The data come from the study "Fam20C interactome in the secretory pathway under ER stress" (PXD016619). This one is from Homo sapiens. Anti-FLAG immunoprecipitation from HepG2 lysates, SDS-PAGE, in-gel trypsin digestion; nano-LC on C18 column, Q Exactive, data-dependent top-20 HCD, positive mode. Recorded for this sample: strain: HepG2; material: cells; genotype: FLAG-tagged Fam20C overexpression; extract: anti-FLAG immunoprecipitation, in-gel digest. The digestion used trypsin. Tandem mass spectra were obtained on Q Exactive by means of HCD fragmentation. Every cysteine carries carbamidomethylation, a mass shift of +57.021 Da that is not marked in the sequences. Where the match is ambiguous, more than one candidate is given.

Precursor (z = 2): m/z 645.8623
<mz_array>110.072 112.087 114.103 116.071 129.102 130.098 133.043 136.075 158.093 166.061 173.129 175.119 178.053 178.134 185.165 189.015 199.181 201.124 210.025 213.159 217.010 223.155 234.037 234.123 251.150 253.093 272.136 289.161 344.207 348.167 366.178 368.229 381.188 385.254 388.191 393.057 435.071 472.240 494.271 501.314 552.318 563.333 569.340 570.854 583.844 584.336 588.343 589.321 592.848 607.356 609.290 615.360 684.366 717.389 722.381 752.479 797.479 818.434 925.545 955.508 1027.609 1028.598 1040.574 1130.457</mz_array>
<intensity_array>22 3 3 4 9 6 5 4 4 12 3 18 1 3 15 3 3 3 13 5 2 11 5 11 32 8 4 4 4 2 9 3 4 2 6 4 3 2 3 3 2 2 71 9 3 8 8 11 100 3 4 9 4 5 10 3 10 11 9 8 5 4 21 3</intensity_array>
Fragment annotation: 175.119 = y1+, 385.254 = y3+, 569.340 = y5+, 684.366 = y6+, 925.545 = y8+, 1040.574 = y9+, 589.321 = y10++, 251.150 = b2+, 366.178 = b3+, 494.271 = b4+, 607.356 = b5+, 722.381 = b6+, 158.093 = y1-NH3+, 368.229 = y3-NH3+, 552.318 = y5-NH3+, 348.167 = b3-H2O+, 223.155 = a2+, 253.093 = int. HD, 381.188 = int. HDK, 472.240 = int. DKLD, 110.072 = imm H, 112.087 = imm R-NH3
Matches: {"LHDKLDPSPLR": "99%"}
Modifications: none | Monoisotopic mass: 1289.7092 Da | Precursor mass error: +0.7 ppm | Matched intensity: 44% | Cleavages seen: 8 of 10 | Species: Homo sapiens | Precursor neutral mass: 1289.710 Da | Order taken from the database: P7-S8, P9-L10